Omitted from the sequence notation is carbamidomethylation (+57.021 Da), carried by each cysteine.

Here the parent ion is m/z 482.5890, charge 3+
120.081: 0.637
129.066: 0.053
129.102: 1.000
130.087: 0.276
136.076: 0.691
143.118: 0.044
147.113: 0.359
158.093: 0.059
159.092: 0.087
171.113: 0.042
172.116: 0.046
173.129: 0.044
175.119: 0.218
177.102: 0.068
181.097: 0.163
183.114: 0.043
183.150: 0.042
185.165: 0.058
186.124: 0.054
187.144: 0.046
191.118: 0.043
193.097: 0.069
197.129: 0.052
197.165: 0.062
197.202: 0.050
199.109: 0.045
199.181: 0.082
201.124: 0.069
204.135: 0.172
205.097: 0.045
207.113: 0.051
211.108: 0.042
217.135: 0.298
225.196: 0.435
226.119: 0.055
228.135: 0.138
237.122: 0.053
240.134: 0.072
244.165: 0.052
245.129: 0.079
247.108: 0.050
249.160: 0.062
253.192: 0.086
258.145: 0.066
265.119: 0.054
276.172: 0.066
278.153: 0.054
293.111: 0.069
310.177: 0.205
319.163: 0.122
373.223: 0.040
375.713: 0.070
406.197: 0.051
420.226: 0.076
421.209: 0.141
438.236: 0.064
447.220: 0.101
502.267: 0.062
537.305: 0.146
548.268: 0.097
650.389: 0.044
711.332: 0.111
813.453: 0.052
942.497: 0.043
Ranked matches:
* MPFKEYIVQYK (99%)
Chemical formula: C70H104N14O17S
Mass error: +1.9 ppm
Backbone bonds with an ion: 7 of 10
Organism: Treponema denticola
Fragment assignments: {"imm F": 120.081, "y1-H2O": 129.102, "y1-NH3": 130.087, "imm Y": 136.076, "y1": 147.113, "y3-NH3++": 211.108, "y2": 310.177, "internal-PFK": 373.223, "internal-EYI": 406.197, "y3-H2O": 420.226, "y3-NH3": 421.209, "y3": 438.236, "internal-PFKE": 502.267, "y4": 537.305, "y5": 650.389, "y6": 813.453, "y7": 942.497}

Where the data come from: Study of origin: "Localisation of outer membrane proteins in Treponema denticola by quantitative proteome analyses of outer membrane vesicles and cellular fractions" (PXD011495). Species sampled: Treponema denticola ATCC 35405. Sample details: strain: ATCC 35405. The protease here was trypsin. Spectra from Q Exactive, fragmentation method HCD.